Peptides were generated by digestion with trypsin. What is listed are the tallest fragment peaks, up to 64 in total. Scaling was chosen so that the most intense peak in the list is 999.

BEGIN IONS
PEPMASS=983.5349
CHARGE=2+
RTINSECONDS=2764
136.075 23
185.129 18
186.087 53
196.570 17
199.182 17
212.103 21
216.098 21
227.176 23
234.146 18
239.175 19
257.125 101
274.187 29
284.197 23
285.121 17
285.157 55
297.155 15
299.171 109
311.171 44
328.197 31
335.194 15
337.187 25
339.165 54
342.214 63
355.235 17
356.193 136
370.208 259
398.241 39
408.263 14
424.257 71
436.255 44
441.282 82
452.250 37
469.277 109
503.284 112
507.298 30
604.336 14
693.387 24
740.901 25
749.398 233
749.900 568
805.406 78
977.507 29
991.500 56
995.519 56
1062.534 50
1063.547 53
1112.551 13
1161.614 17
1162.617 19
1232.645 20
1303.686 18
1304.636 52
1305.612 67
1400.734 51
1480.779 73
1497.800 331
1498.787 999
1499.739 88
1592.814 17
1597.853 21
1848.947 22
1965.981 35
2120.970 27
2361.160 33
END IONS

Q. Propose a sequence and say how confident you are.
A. {"IANAVPPAAVASVSNTPATSK": "99%"}

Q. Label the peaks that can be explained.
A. 234.146 (y2+) | 335.194 (y3+) | 503.284 (y5+) | 604.336 (y6+) | 805.406 (y8+) | 991.500 (y10+) | 1062.534 (y11+) | 1161.614 (y12+) | 1232.645 (y13+) | 1303.686 (y14+) | 1400.734 (y15+) | 1497.800 (y16+) | 749.398 (y16++) | 185.129 (b2+) | 299.171 (b3+) | 370.208 (b4+) | 469.277 (b5+) | 1480.779 (y16-NH3+) | 452.250 (b5-NH3+) | 342.214 (a4+) | 441.282 (a5+) | 257.125 (int(ANA)) | 285.157 (int(NAV)) | 337.187 (int(PPAA)) | 356.193 (int(ANAV)) | 436.255 (int(PPAAV)) | 1162.617 (y12+ isotope)

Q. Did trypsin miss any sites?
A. None.